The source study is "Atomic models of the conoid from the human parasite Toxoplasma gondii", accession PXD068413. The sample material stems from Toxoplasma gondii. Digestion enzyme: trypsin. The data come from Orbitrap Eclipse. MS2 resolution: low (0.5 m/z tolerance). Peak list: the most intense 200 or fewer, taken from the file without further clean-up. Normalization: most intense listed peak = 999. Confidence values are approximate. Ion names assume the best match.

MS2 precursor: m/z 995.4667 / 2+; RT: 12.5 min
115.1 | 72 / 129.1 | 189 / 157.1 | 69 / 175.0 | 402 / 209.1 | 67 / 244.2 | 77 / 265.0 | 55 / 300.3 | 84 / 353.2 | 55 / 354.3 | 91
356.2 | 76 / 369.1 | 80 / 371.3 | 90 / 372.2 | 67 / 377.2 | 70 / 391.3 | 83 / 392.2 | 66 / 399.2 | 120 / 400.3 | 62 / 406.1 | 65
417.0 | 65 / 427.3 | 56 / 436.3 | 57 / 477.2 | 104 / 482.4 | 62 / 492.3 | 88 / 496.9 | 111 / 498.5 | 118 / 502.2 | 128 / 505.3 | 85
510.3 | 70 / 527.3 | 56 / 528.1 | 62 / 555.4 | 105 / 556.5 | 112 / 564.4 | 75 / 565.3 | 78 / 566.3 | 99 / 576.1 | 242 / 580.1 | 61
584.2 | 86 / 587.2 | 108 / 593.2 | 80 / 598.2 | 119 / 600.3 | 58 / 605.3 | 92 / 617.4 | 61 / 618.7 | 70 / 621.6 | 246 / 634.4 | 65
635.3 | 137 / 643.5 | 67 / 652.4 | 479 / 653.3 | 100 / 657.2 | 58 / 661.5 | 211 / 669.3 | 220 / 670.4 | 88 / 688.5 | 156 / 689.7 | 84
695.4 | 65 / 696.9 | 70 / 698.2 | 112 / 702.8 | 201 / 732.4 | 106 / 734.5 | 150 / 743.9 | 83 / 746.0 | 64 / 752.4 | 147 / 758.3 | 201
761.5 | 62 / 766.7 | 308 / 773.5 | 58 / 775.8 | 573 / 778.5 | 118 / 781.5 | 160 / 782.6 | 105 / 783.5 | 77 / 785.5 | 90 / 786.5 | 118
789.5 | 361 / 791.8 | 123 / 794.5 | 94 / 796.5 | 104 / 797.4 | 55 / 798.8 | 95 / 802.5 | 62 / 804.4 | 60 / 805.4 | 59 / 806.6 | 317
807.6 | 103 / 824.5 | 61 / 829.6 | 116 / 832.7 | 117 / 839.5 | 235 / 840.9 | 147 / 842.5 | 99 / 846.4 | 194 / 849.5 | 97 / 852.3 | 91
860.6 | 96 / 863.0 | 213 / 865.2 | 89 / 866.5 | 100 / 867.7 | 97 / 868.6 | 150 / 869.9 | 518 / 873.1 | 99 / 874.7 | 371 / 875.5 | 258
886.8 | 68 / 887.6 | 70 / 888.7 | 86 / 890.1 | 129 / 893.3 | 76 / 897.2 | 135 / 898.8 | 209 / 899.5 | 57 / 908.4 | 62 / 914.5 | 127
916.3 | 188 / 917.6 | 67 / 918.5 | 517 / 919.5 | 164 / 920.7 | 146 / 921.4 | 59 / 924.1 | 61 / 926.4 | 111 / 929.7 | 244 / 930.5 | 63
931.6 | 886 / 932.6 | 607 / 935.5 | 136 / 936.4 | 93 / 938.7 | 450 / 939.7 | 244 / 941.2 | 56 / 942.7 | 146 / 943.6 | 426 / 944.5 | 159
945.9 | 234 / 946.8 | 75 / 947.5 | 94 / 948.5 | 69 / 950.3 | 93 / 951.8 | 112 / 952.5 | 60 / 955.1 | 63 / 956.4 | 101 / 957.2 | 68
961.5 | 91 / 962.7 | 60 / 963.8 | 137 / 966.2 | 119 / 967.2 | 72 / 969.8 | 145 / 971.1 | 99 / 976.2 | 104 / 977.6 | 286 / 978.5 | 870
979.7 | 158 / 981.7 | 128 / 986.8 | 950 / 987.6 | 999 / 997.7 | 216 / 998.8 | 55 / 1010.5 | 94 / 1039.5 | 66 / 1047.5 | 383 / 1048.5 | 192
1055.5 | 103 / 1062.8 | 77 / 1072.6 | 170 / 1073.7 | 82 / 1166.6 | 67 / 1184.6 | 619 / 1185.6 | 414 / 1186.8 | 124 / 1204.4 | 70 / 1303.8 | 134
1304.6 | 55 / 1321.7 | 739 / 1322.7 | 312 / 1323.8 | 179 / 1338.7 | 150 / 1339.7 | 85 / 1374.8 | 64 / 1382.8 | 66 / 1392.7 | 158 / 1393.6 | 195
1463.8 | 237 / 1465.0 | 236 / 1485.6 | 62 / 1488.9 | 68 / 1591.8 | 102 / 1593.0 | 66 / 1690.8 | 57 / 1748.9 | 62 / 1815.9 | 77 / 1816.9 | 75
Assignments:
986.8 → precursor-H2O++
1321.7 → y10
1184.6 → y9
918.5 → y7
652.4 → y5
938.7 → y16++
943.6 → b9
1185.6 → y9 isotope
175.0 → y1
1047.5 → y8
874.7 → y15++
789.5 → b8-NH3
806.6 → b8
1322.7 → y10 isotope
1463.8 → y12
1465.0 → y12 isotope
1048.5 → y8 isotope
1072.6 → b10
919.5 → y7 isotope
781.5 → y6
944.5 → b9 isotope
1392.7 → y11
1338.7 → b12
635.3 → y5-NH3
399.2 → b4
732.4 → y12++
782.6 → y6 isotope
796.5 → y13++
807.6 → b8 isotope
1591.8 → y13
653.3 → y5 isotope
371.3 → a4
505.3 → y4
1339.7 → b12 isotope
300.3 → b3
1073.7 → b10 isotope
1815.9 → b16
1816.9 → b16 isotope
377.2 → y3
510.3 → b5-NH3
696.9 → y11++
157.1 → y1-H2O
1166.6 → y9-H2O
1593.0 → y13 isotope
634.4 → y5-H2O
1690.8 → y14
527.3 → b5
Potential peptides:
1. NKGVQAAHHEHEFQSDR | 99%
Formula: C83H124N30O28
Theoretical neutral mass: 1988.9201 Da
Bonds covered: 15 of 16
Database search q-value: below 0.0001
Measured neutral mass: 1988.919 Da
Stretches of unproven order: S15-D16